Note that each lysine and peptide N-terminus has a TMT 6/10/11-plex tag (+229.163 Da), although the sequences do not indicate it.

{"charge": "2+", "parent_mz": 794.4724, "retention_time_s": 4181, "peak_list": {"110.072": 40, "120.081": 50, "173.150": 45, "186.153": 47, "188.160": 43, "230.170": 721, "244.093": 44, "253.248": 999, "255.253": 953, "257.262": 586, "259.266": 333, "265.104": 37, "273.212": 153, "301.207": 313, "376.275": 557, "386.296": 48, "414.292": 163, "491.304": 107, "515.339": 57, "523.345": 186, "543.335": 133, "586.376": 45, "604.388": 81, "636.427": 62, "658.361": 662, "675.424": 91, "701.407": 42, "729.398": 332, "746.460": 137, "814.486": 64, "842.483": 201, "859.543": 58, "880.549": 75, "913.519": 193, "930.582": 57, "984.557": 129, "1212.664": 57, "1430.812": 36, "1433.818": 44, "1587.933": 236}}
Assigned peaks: 230.170 [intact tag], 273.212 [a1+], 301.207 [b1+], 376.275 [y1+], 386.296 [a2+], 414.292 [b2+], 491.304 [y2+], 515.339 [a3+], 543.335 [b3+], 586.376 [y3-H2O+], 604.388 [y3+], 658.361 [b4+], 675.424 [y4+], 701.407 [a5+], 729.398 [b5+], 746.460 [y5+], 814.486 [a6+], 842.483 [b6+], 859.543 [y6+], 913.519 [b7+], 930.582 [y7+], 984.557 [b8+], 1212.664 [b10+], 1587.933 [parent+]
Suggested sequence: ALEDAIAAIDK 99%
Mods: only the fixed ones
Intensity explained: 56%
Protein match: T-complex protein 1 subunit gamma (KIW84_013250, A0A9D5BJK4)
Neutral mass: 1586.930 Da
Residues the ladder does not order: none

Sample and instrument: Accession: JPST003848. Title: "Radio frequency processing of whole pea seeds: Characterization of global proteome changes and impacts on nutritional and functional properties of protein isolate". The sample is from Lathyrus oleraceus subsp. oleraceus. The digesting enzyme was trypsin. MS instrument: Q Exactive.